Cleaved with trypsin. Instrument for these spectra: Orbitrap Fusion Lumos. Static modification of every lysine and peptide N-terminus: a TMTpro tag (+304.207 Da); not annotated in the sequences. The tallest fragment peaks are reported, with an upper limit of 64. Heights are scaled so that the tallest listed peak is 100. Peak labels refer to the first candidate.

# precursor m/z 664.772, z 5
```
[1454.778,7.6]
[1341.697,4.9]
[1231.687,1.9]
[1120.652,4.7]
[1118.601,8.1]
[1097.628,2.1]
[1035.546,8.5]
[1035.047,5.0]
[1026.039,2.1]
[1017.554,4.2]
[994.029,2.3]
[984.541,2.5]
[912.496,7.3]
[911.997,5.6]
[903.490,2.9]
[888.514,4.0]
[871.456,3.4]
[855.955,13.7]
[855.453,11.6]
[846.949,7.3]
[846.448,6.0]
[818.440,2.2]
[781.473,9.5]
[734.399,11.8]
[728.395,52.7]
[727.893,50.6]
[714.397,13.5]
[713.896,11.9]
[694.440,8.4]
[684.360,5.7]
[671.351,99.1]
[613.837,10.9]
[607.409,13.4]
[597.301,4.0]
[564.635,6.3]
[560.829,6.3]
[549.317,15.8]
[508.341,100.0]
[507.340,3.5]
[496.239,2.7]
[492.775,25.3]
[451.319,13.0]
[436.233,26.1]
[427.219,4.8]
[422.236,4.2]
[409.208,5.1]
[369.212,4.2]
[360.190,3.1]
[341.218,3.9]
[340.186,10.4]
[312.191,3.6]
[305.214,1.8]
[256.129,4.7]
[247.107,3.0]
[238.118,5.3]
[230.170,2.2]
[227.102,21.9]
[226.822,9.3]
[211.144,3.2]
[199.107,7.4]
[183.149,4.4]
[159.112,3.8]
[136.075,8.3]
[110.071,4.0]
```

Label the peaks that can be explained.
110.071 is imm(H), 136.075 is imm(Y), 183.149 is int(IP-CO), 199.107 is int(PT), 211.144 is int(IP), 227.102 is int(PE), 238.118 is int(PTG-H2O), 256.129 is int(PTG), 305.214 is whole tag, 312.191 is int(IPT), 340.186 is int(IPE), 369.212 is int(IPTG), 427.219 is int(DIPT), 436.233 is b6++, 451.319 is y1, 492.775 is b7++, 508.341 is y2, 549.317 is b8++, 560.829 is y8++, 607.409 is y3, 613.837 is b9++, 671.351 is b10++, 694.440 is y4, 727.893 is b11++, 728.395 is b11++ isotope, 734.399 is b5, 781.473 is y5, 846.448 is b14-H2O++, 846.949 is b14-H2O++ isotope, 855.453 is b14++, 855.955 is b14++ isotope, 871.456 is b6, 911.997 is b15++, 912.496 is b15++ isotope, 984.541 is b7, 1035.047 is b17-H2O++, 1035.546 is b17-H2O++ isotope, 1097.628 is b8, 1120.652 is y8, 1341.697 is b10, 1454.778 is b11

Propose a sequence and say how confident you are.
{"GEATAHLIEDIPTGIYTIPEISSVGK": 0.99}

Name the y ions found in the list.
y1, y2, y3, y4, y5 and y8.

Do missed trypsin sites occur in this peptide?
No missed sites.

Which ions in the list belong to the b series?
b5, b6, b7, b8, b9, b10, b11, b14 and b15.

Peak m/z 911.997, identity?
The ion observed at m/z 911.997 is b15++. It represents the first 15 residues (GEATAHLIEDIPTGI), charge 2+.